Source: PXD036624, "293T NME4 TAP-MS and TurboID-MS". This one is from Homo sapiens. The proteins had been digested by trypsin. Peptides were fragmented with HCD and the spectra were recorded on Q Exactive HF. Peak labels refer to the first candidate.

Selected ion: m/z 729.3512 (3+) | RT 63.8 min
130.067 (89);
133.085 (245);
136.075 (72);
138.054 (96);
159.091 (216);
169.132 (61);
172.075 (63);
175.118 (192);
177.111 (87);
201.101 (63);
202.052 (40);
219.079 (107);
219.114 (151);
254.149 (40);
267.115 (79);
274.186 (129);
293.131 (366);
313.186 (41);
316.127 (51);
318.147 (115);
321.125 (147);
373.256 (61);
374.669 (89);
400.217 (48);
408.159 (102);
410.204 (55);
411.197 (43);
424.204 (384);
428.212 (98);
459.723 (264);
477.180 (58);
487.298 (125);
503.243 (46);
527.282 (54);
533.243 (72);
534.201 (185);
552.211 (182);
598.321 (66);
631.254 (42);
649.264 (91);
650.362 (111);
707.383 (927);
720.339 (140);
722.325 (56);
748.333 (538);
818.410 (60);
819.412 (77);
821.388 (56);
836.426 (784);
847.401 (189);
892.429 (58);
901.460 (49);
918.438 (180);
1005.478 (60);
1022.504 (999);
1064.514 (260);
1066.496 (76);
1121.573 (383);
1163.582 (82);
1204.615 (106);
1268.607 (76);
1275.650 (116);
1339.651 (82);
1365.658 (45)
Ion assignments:
Y immonium: 136.075
W immonium: 159.091
y1: 175.118
int MS: 219.079
int GPV: 254.149
y2: 274.186
a2: 293.131
int NVV: 313.186
int WE: 316.127
int VAM[Oxidation]: 318.147
b2: 321.125
y3: 373.256
b3: 408.159
y7-NH3²⁺: 410.204
b4-H2O: 477.180
y4: 487.298
y8-NH3²⁺: 503.243
b5-H2O: 534.201
b5: 552.211
b6-H2O: 631.254
b6: 649.264
y5: 650.362
y6: 707.383
a7: 720.339
b7: 748.333
y7-H2O: 818.410
y7: 836.426
b8: 847.401
b9: 918.438
y8-NH3: 1005.478
y8: 1022.504
y9: 1121.573
y10-CH4SO: 1204.615
y10: 1268.607
y11-CH4SO: 1275.650
y11: 1339.651
Call: [Delta:H(2)C(2)]-YMSSGPVVAM[Oxidation]VWEGYNVVR - likely, 65%
Precursor neutral mass: 2185.032 Da